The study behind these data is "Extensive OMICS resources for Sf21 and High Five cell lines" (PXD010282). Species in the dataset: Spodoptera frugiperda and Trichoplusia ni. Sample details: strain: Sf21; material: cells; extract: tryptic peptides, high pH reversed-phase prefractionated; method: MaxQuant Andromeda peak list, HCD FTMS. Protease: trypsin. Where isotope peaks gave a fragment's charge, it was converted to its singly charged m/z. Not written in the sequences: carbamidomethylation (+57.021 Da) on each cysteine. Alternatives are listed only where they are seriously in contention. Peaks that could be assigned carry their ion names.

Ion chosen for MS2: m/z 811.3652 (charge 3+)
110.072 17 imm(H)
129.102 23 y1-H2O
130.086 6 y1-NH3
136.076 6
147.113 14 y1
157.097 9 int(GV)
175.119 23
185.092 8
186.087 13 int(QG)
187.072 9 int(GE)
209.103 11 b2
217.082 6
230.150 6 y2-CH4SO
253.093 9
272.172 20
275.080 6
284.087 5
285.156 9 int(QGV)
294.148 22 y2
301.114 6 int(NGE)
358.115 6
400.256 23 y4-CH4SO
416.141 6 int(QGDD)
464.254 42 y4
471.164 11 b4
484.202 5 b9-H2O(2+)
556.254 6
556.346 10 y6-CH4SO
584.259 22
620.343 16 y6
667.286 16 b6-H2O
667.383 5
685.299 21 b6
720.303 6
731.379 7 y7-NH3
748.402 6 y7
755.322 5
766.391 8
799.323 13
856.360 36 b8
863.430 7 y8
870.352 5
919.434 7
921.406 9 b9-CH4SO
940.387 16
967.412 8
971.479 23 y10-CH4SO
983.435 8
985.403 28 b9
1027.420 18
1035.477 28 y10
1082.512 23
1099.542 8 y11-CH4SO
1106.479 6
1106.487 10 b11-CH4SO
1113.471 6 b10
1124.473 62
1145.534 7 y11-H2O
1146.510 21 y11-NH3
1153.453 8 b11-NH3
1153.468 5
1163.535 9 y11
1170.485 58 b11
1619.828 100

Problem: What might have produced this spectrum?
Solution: HAM[+15.9949]DLTNGEQGVQGDDQGVGLM[+15.9949]K, very high, 99%

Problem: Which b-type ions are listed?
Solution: b2, b4, b6, b8, b9, b10 and b11.

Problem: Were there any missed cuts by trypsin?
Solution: None.